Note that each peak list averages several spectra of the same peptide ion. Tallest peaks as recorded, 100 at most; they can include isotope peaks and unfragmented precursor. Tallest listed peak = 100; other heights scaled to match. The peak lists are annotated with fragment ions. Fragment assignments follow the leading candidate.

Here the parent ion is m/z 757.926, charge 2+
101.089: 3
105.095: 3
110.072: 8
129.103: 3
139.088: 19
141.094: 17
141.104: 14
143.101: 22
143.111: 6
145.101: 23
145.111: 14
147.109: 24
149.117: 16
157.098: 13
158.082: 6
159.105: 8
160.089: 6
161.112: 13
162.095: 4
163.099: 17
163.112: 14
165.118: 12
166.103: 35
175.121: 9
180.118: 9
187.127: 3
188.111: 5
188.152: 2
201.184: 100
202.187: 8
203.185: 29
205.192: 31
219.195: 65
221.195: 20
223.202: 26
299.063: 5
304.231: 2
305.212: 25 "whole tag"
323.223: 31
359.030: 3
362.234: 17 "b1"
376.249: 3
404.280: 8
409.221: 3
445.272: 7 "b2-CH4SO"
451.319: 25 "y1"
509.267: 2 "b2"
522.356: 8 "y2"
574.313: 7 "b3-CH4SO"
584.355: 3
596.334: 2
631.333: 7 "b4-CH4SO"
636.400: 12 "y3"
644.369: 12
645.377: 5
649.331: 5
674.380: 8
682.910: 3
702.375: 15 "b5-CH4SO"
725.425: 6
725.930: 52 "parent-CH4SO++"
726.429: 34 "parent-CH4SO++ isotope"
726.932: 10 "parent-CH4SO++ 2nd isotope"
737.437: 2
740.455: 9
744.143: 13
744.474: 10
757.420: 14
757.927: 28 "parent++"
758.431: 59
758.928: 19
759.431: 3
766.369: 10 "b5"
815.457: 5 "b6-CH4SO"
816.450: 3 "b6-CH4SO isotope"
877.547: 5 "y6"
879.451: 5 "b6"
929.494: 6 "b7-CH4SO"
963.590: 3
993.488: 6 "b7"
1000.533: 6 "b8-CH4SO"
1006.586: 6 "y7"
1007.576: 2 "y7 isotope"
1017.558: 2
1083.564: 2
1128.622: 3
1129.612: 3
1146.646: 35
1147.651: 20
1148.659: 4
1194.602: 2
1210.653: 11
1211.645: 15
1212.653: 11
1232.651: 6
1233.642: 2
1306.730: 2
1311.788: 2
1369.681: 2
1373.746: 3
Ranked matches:
1. [iTRAQ8plex]-GM[Oxidation]EGAINAK[iTRAQ8plex] (confidence 90%)
Modifications: an iTRAQ 8-plex tag on the N-terminus, oxidation on M2 and an iTRAQ 8-plex tag on K9
Calculated monoisotopic mass: 1513.8384 Da
Bonds covered: 7 of 8
Species: Escherichia coli

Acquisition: This one is from Escherichia coli. The data were collected using HCD fragmentation.